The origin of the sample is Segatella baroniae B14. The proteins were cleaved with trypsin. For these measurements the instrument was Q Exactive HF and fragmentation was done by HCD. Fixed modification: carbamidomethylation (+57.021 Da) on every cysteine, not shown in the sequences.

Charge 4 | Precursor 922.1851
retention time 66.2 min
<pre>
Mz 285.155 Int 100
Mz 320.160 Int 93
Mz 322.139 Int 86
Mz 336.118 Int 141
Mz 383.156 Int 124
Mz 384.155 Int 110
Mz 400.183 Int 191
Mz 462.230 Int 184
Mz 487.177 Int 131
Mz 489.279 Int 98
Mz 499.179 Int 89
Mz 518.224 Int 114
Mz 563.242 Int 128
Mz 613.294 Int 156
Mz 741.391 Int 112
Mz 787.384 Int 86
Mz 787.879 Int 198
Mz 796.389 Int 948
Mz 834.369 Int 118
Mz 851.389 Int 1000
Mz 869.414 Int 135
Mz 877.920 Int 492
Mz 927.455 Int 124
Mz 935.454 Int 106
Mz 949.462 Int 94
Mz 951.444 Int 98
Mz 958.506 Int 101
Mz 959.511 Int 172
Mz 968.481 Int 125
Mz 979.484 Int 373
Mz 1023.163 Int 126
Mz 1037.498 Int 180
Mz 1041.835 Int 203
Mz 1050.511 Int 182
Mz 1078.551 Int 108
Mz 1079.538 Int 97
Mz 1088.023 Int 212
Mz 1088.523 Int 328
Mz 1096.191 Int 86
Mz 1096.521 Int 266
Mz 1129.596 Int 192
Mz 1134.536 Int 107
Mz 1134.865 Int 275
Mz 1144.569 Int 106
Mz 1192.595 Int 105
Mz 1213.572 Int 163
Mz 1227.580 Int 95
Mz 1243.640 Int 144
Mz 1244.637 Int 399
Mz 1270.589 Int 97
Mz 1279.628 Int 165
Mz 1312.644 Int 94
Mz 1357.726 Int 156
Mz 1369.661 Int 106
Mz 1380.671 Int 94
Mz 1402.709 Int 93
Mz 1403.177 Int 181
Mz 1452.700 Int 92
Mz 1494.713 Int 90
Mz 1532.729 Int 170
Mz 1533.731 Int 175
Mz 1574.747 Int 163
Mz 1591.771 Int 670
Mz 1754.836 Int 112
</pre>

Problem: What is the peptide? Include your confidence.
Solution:
#1 GNIDYGYVSDADKITGYVYPNTSNVKPYESGNGK (99%)

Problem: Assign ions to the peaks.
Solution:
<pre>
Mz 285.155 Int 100 [b3]
Mz 320.160 Int 93 [int(GYV)]
Mz 322.139 Int 86 [int(TGY)]
Mz 336.118 Int 141 [int(DYG)]
Mz 383.156 Int 124 [b4-NH3]
Mz 384.155 Int 110 [int(YGY)]
Mz 400.183 Int 191 [b4]
Mz 462.230 Int 184 [y5]
Mz 487.177 Int 131 [n/a]
Mz 489.279 Int 98 [n/a]
Mz 499.179 Int 89 [int(DYGY)]
Mz 518.224 Int 114 [n/a]
Mz 563.242 Int 128 [b5]
Mz 613.294 Int 156 [int(PNTSNV)]
Mz 741.391 Int 112 [n/a]
Mz 787.384 Int 86 [y15-H2O++]
Mz 787.879 Int 198 [y15-NH3++]
Mz 796.389 Int 948 [y15++]
Mz 834.369 Int 118 [y8-NH3]
Mz 851.389 Int 1000 [y8]
Mz 869.414 Int 135 [y16-NH3++]
Mz 877.920 Int 492 [y16++]
Mz 927.455 Int 124 [y17++]
Mz 935.454 Int 106 [y26+++]
Mz 949.462 Int 94 [n/a]
Mz 951.444 Int 98 [n/a]
Mz 958.506 Int 101 [n/a]
Mz 959.511 Int 172 [n/a]
Mz 968.481 Int 125 [y27+++]
Mz 979.484 Int 373 [y9]
Mz 1023.163 Int 126 [n/a]
Mz 1037.498 Int 180 [y19++]
Mz 1041.835 Int 203 [y29+++]
Mz 1050.511 Int 182 [n/a]
Mz 1078.551 Int 108 [y10]
Mz 1079.538 Int 97 [n/a]
Mz 1088.023 Int 212 [y20++]
Mz 1088.523 Int 328 [y20++ M+1]
Mz 1096.191 Int 86 [y30+++]
Mz 1096.521 Int 266 [b20++]
Mz 1129.596 Int 192 [n/a]
Mz 1134.536 Int 107 [y31+++]
Mz 1134.865 Int 275 [y31+++ M+1]
Mz 1144.569 Int 106 [y21++]
Mz 1192.595 Int 105 [y11]
Mz 1213.572 Int 163 [n/a]
Mz 1227.580 Int 95 [n/a]
Mz 1243.640 Int 144 [n/a]
Mz 1244.637 Int 399 [n/a]
Mz 1270.589 Int 97 [n/a]
Mz 1279.628 Int 165 [y12]
Mz 1312.644 Int 94 [n/a]
Mz 1357.726 Int 156 [n/a]
Mz 1369.661 Int 106 [n/a]
Mz 1380.671 Int 94 [y13]
Mz 1402.709 Int 93 [n/a]
Mz 1403.177 Int 181 [n/a]
Mz 1452.700 Int 92 [n/a]
Mz 1494.713 Int 90 [y14]
Mz 1532.729 Int 170 [n/a]
Mz 1533.731 Int 175 [y28++]
Mz 1574.747 Int 163 [y15-NH3]
Mz 1591.771 Int 670 [y15]
Mz 1754.836 Int 112 [y16]
</pre>

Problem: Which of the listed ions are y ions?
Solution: y5, y8, y9, y10, y11, y12, y13, y14, y15, y16, y17, y19, y20, y21, y26, y27, y28, y29, y30 and y31.